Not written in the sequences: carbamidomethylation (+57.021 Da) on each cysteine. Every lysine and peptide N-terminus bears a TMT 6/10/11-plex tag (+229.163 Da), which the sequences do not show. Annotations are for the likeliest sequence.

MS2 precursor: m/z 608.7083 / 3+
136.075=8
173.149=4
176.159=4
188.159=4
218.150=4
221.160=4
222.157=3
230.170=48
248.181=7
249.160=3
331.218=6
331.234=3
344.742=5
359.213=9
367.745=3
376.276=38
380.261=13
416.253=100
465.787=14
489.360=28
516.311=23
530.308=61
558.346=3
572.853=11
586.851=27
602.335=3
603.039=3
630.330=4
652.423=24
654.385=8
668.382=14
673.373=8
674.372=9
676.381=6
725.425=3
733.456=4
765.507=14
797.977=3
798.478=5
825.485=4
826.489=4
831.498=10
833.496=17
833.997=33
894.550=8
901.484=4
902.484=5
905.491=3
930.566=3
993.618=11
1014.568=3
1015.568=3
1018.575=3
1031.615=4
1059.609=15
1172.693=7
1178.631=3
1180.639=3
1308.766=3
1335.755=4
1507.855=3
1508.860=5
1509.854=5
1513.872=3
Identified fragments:
| m/z | ion |
|---|---|
| 376.276 | y(1) |
| 489.360 | y(2) |
| 652.423 | y(3) |
| 765.507 | y(4) |
| 894.550 | y(5) |
| 993.618 | y(6) |
| 733.456 | y(8)²⁺ |
| 359.213 | b(1) |
| 831.498 | b(3) |
| 416.253 | b(3)²⁺ |
| 930.566 | b(4) |
| 465.787 | b(4)²⁺ |
| 1059.609 | b(5) |
| 530.308 | b(5)²⁺ |
| 1172.693 | b(6) |
| 586.851 | b(6)²⁺ |
| 1335.755 | b(7) |
| 668.382 | b(7)²⁺ |
| 331.218 | a(1) |
| 1031.615 | a(5) |
| 136.075 | imm(Y) |
| 230.170 | intact tag |
Possible sequences:
- EKDVELYLK	very high, 99%
Chemical formula: C76[13C]12H145N14[15N]3O23
Error: +1.0 ppm
Intensity explained: 64%
Bond coverage: 7 of 8
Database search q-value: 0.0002
Precursor neutral mass: 1823.103 Da

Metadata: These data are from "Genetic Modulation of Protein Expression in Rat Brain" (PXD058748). Taxonomy: Rattus norvegicus. Conditions of this sample: material: whole brain. Digestion: trypsin. Fragmentation by HCD; spectra measured on Orbitrap Fusion.